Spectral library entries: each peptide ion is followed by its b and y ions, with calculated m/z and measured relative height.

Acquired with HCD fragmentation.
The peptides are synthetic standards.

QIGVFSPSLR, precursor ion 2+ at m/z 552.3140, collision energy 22
975.562/20 "y9",
862.478/580 "y8",
805.457/40 "y7",
706.388/1000 "y6",
559.320/580 "y5",
545.308/40 "b5",
488.285/20 "y9++",
472.288/370 "y4",
431.743/30 "y8++",
403.232/20 "y7++",
398.240/170 "b4",
375.235/10 "y3",
353.698/70 "y6++",
299.171/90 "b3",
242.150/430 "b2",
175.119/30 "y1"

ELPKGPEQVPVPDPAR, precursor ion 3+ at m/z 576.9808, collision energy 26
978.525/130 "b9",
879.457/200 "b8",
850.478/30 "y8",
751.398/1000 "b7",
743.904/150 "y14++",
654.357/40 "y6",
555.289/540 "y5",
538.293/10 "b10++",
489.766/40 "b9++",
458.236/10 "y4",
440.232/80 "b8++",
425.743/30 "y8++",
376.203/200 "b7++",
343.209/170 "y3",
278.148/90 "y5++",
243.134/90 "b2"

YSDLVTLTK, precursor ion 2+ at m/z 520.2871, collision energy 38
876.504/440 "y8",
789.472/360 "y7",
674.445/260 "y6",
561.361/460 "y5",
479.214/30 "b4",
462.292/1000 "y4",
366.130/370 "b3",
361.245/540 "y3",
251.103/290 "b2",
248.160/970 "y2",
147.113/330 "y1"

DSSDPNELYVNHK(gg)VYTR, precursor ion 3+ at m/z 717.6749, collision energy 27
1293.670/50 "y9",
1130.607/60 "y8",
1031.538/80 "y7",
974.979/230 "y15++",
931.463/220 "y14++",
917.495/30 "y6",
873.950/1000 "y13++",
825.423/120 "y12++",
780.436/40 "y5",
768.402/80 "y11++",
703.881/150 "y10++",
647.339/110 "y9++",
565.807/50 "y8++",
538.298/50 "y4",
516.273/30 "y7++",
459.251/20 "y6++",
439.230/50 "y3",
405.125/60 "b4",
290.098/20 "b3",
203.066/180 "b2",
175.119/30 "y1"

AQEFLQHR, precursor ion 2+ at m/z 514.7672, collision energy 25
854.416/40 "b7",
829.432/1000 "y6",
717.357/30 "b6",
700.389/470 "y5",
589.298/50 "b5",
553.320/280 "y4",
479.249/160 "y7++",
476.214/70 "b4",
440.236/230 "y3",
415.219/170 "y6++",
350.698/30 "y5++",
329.146/250 "b3",
312.178/180 "y2",
200.103/650 "b2",
175.119/120 "y1"

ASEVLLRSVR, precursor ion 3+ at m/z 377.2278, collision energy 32
743.489/20 "y6",
630.405/20 "y5",
529.819/1000 "y9++",
517.320/10 "y4",
486.303/690 "y8++",
421.782/650 "y7++",
372.248/250 "y6++",
361.219/100 "y3",
315.706/90 "y5++",
274.187/20 "y2",
259.164/20 "y4++",
175.119/290 "y1",
159.076/110 "b2"

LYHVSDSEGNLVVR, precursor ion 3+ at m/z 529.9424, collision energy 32
1215.564/20 "b11",
1102.480/170 "b10",
988.437/150 "b9",
931.416/80 "b8",
802.373/220 "b7",
786.447/60 "y7",
737.868/10 "y13++",
715.341/190 "b6",
657.404/570 "y6",
608.286/30 "b11++",
600.383/240 "y5",
551.744/10 "b10++",
513.282/220 "b4",
494.722/40 "b9++",
486.340/490 "y4",
466.211/20 "b8++",
414.214/380 "b3",
401.690/40 "b7++",
373.256/1000 "y3",
358.174/30 "b6++",
277.155/20 "b2",
274.187/650 "y2",
243.674/50 "y4++",
175.119/280 "y1"

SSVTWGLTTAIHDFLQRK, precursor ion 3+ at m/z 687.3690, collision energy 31
1329.727/80 "y11",
1228.680/70 "y10",
1127.632/80 "y9",
1056.595/120 "y8",
943.511/340 "y7",
893.984/600 "y15++",
843.460/570 "y14++",
815.417/50 "b15++",
806.452/110 "y6",
750.420/1000 "y13++",
721.909/130 "y12++",
691.425/130 "y5",
665.367/250 "y11++",
614.844/80 "y10++",
564.320/70 "y9++",
544.357/40 "y4",
472.259/30 "y7++",
431.272/20 "y3",
375.187/130 "b4",
303.214/40 "y2",
274.140/50 "b3",
175.071/100 "b2",
147.113/180 "y1"

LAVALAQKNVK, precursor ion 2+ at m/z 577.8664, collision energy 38
1041.641/60 "y10",
970.604/170 "y9",
871.536/580 "y8",
800.499/300 "y7",
687.415/580 "y6",
616.378/140 "y5",
521.324/100 "y10++",
488.319/150 "y4",
485.806/210 "y9++",
436.272/280 "y8++",
400.753/190 "y7++",
360.224/150 "y3",
355.234/180 "b4",
284.197/360 "b3",
246.181/100 "y2",
185.128/970 "b2",
147.113/1000 "y1"

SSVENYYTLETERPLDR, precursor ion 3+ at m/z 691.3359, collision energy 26
992.984/20 "y16++",
949.468/270 "y15++",
899.934/1000 "y14++",
891.931/130 "b15++",
835.413/880 "y13++",
778.391/480 "y12++",
696.859/900 "y11++",
680.289/30 "b6",
656.384/20 "y5",
615.328/330 "y10++",
564.804/80 "y9++",
517.225/20 "b5",
508.262/40 "y8++",
500.283/30 "y4",
443.741/40 "y7++",
403.182/60 "b4",
274.140/70 "b3",
175.119/130 "y1",
175.071/140 "b2"